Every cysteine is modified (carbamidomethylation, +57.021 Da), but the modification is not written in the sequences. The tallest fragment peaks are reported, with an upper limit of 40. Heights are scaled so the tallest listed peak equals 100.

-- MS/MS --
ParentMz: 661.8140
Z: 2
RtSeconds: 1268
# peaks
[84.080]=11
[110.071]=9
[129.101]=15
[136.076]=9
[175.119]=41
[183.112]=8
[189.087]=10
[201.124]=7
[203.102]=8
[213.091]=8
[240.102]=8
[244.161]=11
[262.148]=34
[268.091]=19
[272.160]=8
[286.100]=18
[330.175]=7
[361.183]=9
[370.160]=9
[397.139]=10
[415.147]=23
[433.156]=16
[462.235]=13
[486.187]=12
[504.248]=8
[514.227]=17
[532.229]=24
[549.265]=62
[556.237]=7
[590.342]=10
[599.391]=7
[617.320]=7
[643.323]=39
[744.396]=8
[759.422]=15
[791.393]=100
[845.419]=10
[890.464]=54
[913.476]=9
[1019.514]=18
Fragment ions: 175.119: y1, 183.112: internal IS-H2O, 189.087: internal ST, 201.124: internal IS, 286.100: b3-H2O, 361.183: y3, 415.147: b4-H2O, 433.156: b4, 462.235: y4, 532.229: b5, 549.265: y5, 791.393: y7, 890.464: y8, 1019.514: y9
Possible peptides:
* DSTEVEISTGER	99%
Formula: C52H87N15O25
Calculated mass: 1321.5998 Da
Mass error: +10.3 ppm
Explained intensity: 56%
Backbone bonds with an ion: 7 of 11
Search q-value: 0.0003
Species: Homo sapiens
Observed mass: 1321.613 Da
Residues the ladder does not order: D1-T3, E6-I7, G10-E11

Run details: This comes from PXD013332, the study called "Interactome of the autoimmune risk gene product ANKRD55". Material from Homo sapiens was analysed. Experimental condition: strain: HEK293; material: cells; genotype: overexpression of FLAG-ANKRD55 isoform 001; extract: total protein extract, FLAG immunoprecipitate; method: nanoLC-MS/MS, LTQ Orbitrap XL, DDA CID. For digestion, trypsin was used. Which fragmentation method? CID.